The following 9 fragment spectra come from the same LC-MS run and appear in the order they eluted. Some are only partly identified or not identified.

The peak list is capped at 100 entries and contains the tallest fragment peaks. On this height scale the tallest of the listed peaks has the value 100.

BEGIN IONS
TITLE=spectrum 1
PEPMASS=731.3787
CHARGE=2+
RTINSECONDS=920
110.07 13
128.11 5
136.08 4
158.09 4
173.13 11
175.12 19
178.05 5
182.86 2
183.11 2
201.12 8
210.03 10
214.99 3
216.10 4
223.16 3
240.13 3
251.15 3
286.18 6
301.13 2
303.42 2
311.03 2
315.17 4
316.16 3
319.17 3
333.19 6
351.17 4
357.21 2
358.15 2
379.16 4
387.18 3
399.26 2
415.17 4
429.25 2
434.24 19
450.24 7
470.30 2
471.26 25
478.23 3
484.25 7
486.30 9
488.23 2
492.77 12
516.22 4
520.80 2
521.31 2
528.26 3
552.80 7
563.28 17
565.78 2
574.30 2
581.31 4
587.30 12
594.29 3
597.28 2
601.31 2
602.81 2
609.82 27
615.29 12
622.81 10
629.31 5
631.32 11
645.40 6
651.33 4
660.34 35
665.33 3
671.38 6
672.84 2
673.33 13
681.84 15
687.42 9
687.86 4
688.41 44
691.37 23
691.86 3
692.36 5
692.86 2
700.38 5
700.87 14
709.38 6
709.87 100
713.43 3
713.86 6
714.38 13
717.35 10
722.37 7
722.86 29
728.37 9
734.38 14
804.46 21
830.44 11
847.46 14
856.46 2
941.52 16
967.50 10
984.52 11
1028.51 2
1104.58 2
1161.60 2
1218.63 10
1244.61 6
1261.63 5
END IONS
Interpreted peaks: 722.86 p-NH3++; 175.12 y1; 434.24 y4; 563.28 y5; 681.84 y12++; 847.46 y7; 734.38 y6; 673.33 y12-NH3++; 110.07 H immonium; 615.29 b6; 587.30 a6; 492.77 y8++; 984.52 y8; 830.44 y7-NH3; 173.13 a2; 631.32 y11++; 622.81 y11-NH3++; 717.35 y6-NH3; 967.50 y8-NH3; 728.37 b7; 201.12 b2; 484.25 y8-NH3++; 722.37 p-H2O++; 450.24 a5; 333.19 y3; 1244.61 y11-NH3; 700.38 a7; 1261.63 y11; 136.08 Y immonium; 315.17 b4; 415.17 internal GGYH; 158.09 y1-NH3; 379.16 internal TGGY; 216.10 internal TGG; 316.16 y3-NH3; 478.23 b5; 240.13 b3-H2O; 594.29 y10-NH3++; 597.28 b6-H2O; 602.81 y10++; 183.11 b2-H2O; 565.78 y9-NH3++; 574.30 y9++; 672.84 y12-H2O++; 1028.51 b9; 358.15 internal GYH
Suggested sequence: VTGGYHLK[+43.0058]ETGTR [very likely]
Formula: C62H100N20O21
Mass error: +3.9 ppm
Share of listed intensity explained: 43%
From protein: Putative Vitamin B12 transporter BtuB (NITINOP_2550, A0A0S4L0I7)
Taxon: Candidatus Nitrospira

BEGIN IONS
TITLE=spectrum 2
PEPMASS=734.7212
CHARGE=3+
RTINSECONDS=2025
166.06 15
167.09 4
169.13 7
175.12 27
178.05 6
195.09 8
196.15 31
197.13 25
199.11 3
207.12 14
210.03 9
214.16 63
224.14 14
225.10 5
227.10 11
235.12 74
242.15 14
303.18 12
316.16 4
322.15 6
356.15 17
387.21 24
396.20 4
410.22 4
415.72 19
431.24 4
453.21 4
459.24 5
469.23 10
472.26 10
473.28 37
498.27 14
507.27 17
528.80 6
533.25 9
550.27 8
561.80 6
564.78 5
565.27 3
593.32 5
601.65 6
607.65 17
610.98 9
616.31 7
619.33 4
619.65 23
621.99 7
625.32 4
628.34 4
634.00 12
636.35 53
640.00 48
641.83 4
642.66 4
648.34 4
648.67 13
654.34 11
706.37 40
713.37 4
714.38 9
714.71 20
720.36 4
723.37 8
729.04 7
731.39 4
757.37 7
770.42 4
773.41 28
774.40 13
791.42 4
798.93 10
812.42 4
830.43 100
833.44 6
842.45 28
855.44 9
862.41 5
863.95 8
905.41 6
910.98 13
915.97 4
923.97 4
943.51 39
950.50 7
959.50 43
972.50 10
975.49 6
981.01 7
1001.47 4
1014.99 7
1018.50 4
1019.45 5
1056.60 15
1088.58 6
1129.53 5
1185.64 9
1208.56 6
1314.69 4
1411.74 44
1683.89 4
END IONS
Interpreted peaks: no assignments
Suggested sequence: unidentified

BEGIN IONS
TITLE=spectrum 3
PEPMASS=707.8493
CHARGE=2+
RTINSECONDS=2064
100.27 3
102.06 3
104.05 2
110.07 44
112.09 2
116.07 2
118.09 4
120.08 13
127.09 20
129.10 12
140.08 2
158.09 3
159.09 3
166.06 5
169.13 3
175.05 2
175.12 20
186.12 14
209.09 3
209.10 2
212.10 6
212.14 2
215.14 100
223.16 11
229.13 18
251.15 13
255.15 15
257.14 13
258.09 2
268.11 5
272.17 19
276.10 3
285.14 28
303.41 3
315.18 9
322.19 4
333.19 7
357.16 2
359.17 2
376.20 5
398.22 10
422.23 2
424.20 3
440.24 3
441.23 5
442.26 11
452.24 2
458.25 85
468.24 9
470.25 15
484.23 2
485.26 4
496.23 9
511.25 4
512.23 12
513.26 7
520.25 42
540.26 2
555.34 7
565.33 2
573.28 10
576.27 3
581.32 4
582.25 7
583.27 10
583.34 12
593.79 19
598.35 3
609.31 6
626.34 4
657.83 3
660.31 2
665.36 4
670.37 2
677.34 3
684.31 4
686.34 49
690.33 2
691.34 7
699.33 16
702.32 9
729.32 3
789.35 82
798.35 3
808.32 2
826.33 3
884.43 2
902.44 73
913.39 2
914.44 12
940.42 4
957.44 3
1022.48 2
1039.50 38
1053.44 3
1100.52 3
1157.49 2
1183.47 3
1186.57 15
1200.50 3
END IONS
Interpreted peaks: 458.25 y3; 789.35 y6; 902.44 y7; 110.07 H immonium; 520.25 y8++; 1039.50 y8; 285.14 internal FH; 175.12 y1; 593.79 y9++; 272.17 y2; 229.13 b2; 699.33 p-NH3++; 255.15 y2-NH3; 1186.57 y9; 251.15 internal HL; 257.14 internal FH-CO; 120.08 F immonium; 223.16 internal HL-CO; 573.28 y4; 398.22 internal FHL; 702.32 y5; 496.23 b4-NH3; 513.26 b4; 609.31 b5-NH3; 212.10 b2-NH3; 376.20 b3; 441.23 y3-NH3; 485.26 a4; 940.42 b8-NH3; 511.25 y8-H2O++; 684.31 y5-H2O; 626.34 b5; 957.44 b8; 598.35 a5; 158.09 y1-NH3; 102.06 E immonium; 159.09 W immonium; 440.24 y3-H2O; 657.83 y10++; 884.43 y7-H2O; 359.17 b3-NH3; 112.09 R-NH3 immonium; 1022.48 y8-NH3
Suggested sequence: [+43.0058]-GKFHLSEDWPR [toss-up]; alternatively GK[+43.0058]FHLSEDWPR [toss-up]
Too few site-determining ions to place the modification firmly.
From protein: Ammonia monooxygenase, subunit B (amoB, A0A0S4KWM9)
Taxon: Candidatus Nitrospira

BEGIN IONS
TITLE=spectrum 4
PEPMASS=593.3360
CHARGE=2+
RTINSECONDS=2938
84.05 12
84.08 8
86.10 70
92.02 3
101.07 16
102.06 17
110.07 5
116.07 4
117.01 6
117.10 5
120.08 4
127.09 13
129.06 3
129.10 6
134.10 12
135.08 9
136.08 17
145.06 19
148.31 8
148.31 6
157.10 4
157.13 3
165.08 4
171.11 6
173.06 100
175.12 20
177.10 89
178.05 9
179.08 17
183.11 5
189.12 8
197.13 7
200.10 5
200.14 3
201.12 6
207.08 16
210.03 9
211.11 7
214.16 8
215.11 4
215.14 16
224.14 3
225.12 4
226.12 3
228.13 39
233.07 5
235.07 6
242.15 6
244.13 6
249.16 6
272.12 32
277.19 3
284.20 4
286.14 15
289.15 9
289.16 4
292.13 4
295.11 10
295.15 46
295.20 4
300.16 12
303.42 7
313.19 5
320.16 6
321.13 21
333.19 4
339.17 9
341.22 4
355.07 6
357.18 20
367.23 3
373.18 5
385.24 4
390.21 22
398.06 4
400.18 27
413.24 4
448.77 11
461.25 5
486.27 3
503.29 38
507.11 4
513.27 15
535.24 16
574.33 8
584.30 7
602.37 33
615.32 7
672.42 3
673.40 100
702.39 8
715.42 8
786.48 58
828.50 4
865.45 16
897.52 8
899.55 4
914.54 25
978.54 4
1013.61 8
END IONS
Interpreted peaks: 673.40 y6; 86.10 L/I immonium; 786.48 y7; 602.37 y5; 272.12 b2; 400.18 b3; 914.54 y8; 175.12 y1; 101.07 Q immonium; 513.27 b4; 300.16 internal ALD; 84.05 Q-NH3 immonium; 448.77 y8-H2O++; 897.52 y8-NH3; 84.08 K-NH3 immonium; 584.30 b5; 244.13 a2; 313.19 internal QLA; 413.24 internal LALD
Suggested sequence: [+43.0058]-DLQLALDKAR [toss-up]

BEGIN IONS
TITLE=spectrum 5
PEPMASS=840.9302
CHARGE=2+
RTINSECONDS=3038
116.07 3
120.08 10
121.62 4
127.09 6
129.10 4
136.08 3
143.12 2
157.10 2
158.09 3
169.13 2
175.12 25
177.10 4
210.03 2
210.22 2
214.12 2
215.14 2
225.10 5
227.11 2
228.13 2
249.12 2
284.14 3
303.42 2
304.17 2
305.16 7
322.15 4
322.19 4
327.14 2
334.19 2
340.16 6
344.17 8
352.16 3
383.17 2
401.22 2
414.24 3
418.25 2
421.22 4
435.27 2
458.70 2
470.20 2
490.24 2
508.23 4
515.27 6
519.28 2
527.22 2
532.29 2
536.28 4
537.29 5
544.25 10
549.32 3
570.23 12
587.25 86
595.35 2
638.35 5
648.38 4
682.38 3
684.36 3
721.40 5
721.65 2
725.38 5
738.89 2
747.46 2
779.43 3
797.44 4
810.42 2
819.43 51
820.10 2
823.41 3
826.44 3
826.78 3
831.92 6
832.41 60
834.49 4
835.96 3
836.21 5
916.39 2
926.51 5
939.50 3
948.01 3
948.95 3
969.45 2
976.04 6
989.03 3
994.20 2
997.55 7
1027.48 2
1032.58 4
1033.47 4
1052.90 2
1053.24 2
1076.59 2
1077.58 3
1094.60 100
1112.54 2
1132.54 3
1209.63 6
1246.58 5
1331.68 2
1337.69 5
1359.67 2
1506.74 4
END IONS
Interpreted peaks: 1094.60 y9; 587.25 b5; 832.41 p-NH3++; 175.12 y1; 570.23 b5-NH3; 120.08 F immonium; 344.17 b3; 997.55 y8; 305.16 y2-NH3; 831.92 p-H2O++; 1209.63 y10; 1246.58 b11; 1337.69 y11; 648.38 y5; 322.19 y2; 1033.47 b9; 834.49 y7; 508.23 b9-H2O++; 1506.74 b13; 158.09 y1-NH3; 549.32 y4; 136.08 Y immonium; 1132.54 b10; 1077.58 y9-NH3; 916.39 b8-H2O; 418.25 y3-NH3; 458.70 b8-H2O++; 1359.67 b12; 532.29 y4-NH3; 327.14 b3-NH3; 1076.59 y9-H2O; 747.46 y6; 214.12 internal VN; 228.13 internal NI; 1331.68 a12; 435.27 y3; 738.89 y12-NH3++
Suggested sequence: [+43.0058]-GSRQDPYSVVNIFR [very likely]
Formula: C73H113N23O23
Mass error: +4.7 ppm
Share of listed intensity explained: 62%
From protein: Putative Nitrite oxidoreductase, cytochrome c containing membrane subunit (NITINOP_3335, A0A0S4KV82)
Taxon: Candidatus Nitrospira

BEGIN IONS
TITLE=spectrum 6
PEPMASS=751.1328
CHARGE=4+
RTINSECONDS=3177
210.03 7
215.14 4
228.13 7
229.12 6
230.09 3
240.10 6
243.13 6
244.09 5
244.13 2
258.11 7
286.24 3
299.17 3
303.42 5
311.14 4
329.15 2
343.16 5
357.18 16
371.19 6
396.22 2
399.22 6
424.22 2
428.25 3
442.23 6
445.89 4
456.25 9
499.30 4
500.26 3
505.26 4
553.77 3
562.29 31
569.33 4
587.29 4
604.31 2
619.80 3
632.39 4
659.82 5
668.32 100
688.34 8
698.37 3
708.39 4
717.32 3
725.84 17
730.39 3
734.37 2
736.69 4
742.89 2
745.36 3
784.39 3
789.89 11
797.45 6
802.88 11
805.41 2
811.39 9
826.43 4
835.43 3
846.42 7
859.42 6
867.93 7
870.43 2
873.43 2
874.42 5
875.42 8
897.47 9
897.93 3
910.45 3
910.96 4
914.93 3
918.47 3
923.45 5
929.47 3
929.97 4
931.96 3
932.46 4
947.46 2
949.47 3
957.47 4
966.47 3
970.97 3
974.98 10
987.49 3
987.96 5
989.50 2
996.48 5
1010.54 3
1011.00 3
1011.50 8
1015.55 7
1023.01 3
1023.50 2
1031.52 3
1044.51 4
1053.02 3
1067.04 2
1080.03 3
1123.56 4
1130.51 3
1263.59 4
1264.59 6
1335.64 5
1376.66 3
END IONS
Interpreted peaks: 668.32 y11++; 562.29 y9++; 725.84 y12++; 357.18 b3; 802.88 y13-NH3++; 897.47 b8; 456.25 b4; 811.39 y13++; 867.93 y14++; 258.11 internal EQ; 228.13 internal QV; 229.12 b2; 859.42 y14-NH3++; 442.23 internal LEQA; 243.13 internal LE; 371.19 internal LEQ; 240.10 internal EQ-H2O; 399.22 y6++; 797.45 y6; 923.45 y15-NH3++; 244.09 internal DQ; 987.96 y16-NH3++; 996.48 y16++; 659.82 y11-NH3++; 343.16 internal DQV; 1335.64 y11; 1044.51 y17-NH3++; 826.43 b7; 569.33 b5; 215.14 internal LE-CO; 445.89 y11+++; 932.46 y15++ 13C; 1123.56 y9; 311.14 internal EQA-H2O; 505.26 y8++; 698.37 b6; 428.25 a4; 717.32 y12-NH3++; 619.80 y10++; 1053.02 y17++; 553.77 y9-NH3++; 931.96 y15++; 987.49 y16-H2O++; 1080.03 y18-NH3++; 329.15 internal EQA
Suggested sequence: LDQVLEQAIEQLK[+43.0058]DPDNPDSERHIR [very likely]
Formula: C126H205N39O46
Mass error: +4.0 ppm
Share of listed intensity explained: 63%
From protein: Polyribonucleotide nucleotidyltransferase (pnp, A0A0S4KMU0)
Taxon: Candidatus Nitrospira

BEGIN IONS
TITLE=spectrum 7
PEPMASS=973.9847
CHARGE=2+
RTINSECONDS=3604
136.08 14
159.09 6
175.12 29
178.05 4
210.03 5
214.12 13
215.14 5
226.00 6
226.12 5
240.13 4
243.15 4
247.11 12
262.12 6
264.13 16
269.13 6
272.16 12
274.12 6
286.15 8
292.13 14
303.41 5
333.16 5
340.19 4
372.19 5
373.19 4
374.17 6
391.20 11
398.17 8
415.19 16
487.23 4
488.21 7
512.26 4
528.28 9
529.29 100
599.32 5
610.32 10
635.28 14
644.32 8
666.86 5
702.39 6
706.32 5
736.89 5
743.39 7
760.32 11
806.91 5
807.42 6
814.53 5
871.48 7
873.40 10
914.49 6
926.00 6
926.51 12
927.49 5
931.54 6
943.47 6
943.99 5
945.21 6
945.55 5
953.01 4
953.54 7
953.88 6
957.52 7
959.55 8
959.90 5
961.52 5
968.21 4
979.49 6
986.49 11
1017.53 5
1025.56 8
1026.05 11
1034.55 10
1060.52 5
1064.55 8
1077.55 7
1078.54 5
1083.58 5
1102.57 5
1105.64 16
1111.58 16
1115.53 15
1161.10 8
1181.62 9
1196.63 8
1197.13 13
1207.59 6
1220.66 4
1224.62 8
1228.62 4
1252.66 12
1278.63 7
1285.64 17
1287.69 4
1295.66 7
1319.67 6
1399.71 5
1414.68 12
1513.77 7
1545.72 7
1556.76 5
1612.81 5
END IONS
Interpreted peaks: 529.29 y4; 175.12 y1; 1285.64 b10-H2O; 264.13 a2; 635.28 b5-NH3; 292.13 b2; 136.08 Y immonium; 391.20 b3; 1224.62 y9; 644.32 y5; 743.39 y6; 1077.55 y8; 1295.66 y10; 488.21 b4-NH3; 1278.63 y10-NH3; 159.09 W immonium; 274.12 b2-H2O; 914.49 y7; 1207.59 y9-NH3; 374.17 b3-NH3; 1556.76 y12; 1060.52 y8-NH3; 333.16 internal NFA; 706.32 b6-NH3; 512.26 y4-NH3; 487.23 b4-H2O; 373.19 b3-H2O
Suggested sequence: QYVNFAFYK[+43.0058]VDPAWR [very likely]
Formula: C94H127N23O23
Mass error: +3.8 ppm
Share of listed intensity explained: 38%
From protein: Chlorite dismutase (cld, A0A0S4KKY5)
Taxon: Candidatus Nitrospira

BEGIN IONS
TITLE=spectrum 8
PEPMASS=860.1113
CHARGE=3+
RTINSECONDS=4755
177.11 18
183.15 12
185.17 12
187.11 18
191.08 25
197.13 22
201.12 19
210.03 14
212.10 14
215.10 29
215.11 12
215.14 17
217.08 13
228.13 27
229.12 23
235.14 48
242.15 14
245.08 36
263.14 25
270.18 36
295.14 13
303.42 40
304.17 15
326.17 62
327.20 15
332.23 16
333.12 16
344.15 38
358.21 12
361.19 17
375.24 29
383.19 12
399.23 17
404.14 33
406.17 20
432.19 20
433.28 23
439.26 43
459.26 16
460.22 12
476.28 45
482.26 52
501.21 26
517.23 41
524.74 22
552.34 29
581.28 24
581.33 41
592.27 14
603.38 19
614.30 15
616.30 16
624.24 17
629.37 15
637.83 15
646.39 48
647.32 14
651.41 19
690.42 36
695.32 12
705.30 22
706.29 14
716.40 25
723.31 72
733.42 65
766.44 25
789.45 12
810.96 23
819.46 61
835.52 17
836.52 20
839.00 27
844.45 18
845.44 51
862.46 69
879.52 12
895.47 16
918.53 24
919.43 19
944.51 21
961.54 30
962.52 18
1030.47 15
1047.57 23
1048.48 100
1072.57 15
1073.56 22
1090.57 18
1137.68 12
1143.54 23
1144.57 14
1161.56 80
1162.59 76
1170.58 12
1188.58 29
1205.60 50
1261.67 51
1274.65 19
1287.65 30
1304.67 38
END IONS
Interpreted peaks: 1048.48 b10; 1161.56 b11; 723.31 b7; 862.46 y8; 733.42 y7; 326.17 internal PVE; 845.44 y8-NH3; 1205.60 y11; 646.39 y6; 235.14 a2; 476.28 y4; 439.26 internal PVEL; 344.15 internal VDE; 1304.67 y12; 245.08 internal DE; 961.54 y9; 1287.65 y12-NH3; 215.10 internal VD; 375.24 y3; 552.34 internal PVELI; 1188.58 y11-NH3; 263.14 b2; 716.40 y7-NH3; 229.12 internal VE; 197.13 internal PV; 705.30 b7-H2O; 1073.56 y10-NH3; 944.51 y9-NH3; 406.17 internal YGGQ; 651.41 internal PVELIV; 919.43 b9; 1274.65 b12; 201.12 internal VE-CO; 187.11 internal VD-CO; 1090.57 y10; 844.45 y8-H2O; 215.14 internal LT; 459.26 y4-NH3; 629.37 y6-NH3; 1072.57 y10-H2O; 1030.47 b10-H2O; 592.27 b6; 706.29 b7-NH3; 217.08 internal ES; 358.21 y3-NH3; 695.32 a7
Suggested sequence: VYGGQSMPVELIVDEVESGLTGK[+43.0058]K [very likely]
Formula: C112H184N28O39S
Mass error: +4.8 ppm
Share of listed intensity explained: 54%
From protein: 2-oxoglutarate:ferredoxin oxidoredutase alpha subunit (forA, A0A0S4KPW9)
Taxon: Candidatus Nitrospira

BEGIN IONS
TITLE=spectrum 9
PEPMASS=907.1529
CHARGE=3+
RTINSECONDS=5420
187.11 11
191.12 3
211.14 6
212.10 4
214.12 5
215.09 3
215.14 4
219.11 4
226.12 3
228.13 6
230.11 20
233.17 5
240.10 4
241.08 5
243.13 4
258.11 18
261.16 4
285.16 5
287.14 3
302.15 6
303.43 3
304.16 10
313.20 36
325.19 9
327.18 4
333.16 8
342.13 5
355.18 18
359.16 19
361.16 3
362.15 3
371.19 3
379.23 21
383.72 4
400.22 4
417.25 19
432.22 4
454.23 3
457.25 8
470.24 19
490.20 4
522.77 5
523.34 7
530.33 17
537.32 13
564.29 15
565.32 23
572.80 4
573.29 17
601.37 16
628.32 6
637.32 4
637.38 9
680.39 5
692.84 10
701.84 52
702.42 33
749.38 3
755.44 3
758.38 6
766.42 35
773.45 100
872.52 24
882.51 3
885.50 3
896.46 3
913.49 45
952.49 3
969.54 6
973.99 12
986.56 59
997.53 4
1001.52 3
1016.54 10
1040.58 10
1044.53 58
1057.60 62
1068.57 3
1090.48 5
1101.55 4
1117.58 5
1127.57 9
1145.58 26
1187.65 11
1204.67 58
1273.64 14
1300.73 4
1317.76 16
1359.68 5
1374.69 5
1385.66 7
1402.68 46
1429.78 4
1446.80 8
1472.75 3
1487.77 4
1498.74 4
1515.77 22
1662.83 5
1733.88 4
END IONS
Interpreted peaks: 773.45 y7; 1057.60 y10; 986.56 y9; 1204.67 y11; 1044.53 b8; 701.84 b11++; 1402.68 b11; 913.49 b7; 313.20 b2; 766.42 b6; 702.42 y6; 1145.58 b9; 872.52 y8; 1515.77 b12; 230.11 internal TQ; 359.16 internal TQE; 417.25 y3; 258.11 internal QE; 530.33 y4; 573.29 b9++; 601.37 y5; 1317.76 y12; 564.29 b9-H2O++; 1273.64 b10; 973.99 b16++; 1187.65 y11-NH3; 692.84 b11-H2O++; 304.16 y2; 1016.54 a8; 1040.58 y10-NH3; 637.38 b5; 1127.57 b9-H2O; 325.19 internal PLN; 1446.80 y13; 457.25 b7++; 333.16 internal FAN; 523.34 b4; 1385.66 b11-NH3; 628.32 b10-H2O++; 211.14 internal PL; 758.38 b12++; 969.54 y9-NH3; 228.13 internal LN; 285.16 internal ANV; 1374.69 a11; 522.77 b8++; 1117.58 a9; 214.12 internal NV; 1662.83 b13; 233.17 internal LF-CO; 490.20 internal MTQE; 432.22 internal FANV; 212.10 internal TQ-H2O; 1498.74 b12-NH3; 1429.78 y13-NH3; 215.14 internal EL-CO; 243.13 internal EL; 383.72 b6++; 1487.77 a12; 1300.73 y12-NH3; 219.11 internal FA; 637.32 b10++; 400.22 y3-NH3; 240.10 internal QE-H2O; 261.16 internal LF; 1733.88 b14; 287.14 y2-NH3; 755.44 y7-H2O; 191.12 internal FA-CO; 361.16 internal MTQ; 896.46 b7-NH3; 371.19 internal QEL; 885.50 a7; 454.23 internal PLNE
Suggested sequence: [+43.0058]-LRPLNEFMTQELFANVATAILER [likely]

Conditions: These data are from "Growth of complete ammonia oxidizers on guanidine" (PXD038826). The specimen is from Candidatus Nitrospira inopinata. The peptides come from proteins digested with trypsin. Run on Q Exactive HF, fragmented with HCD.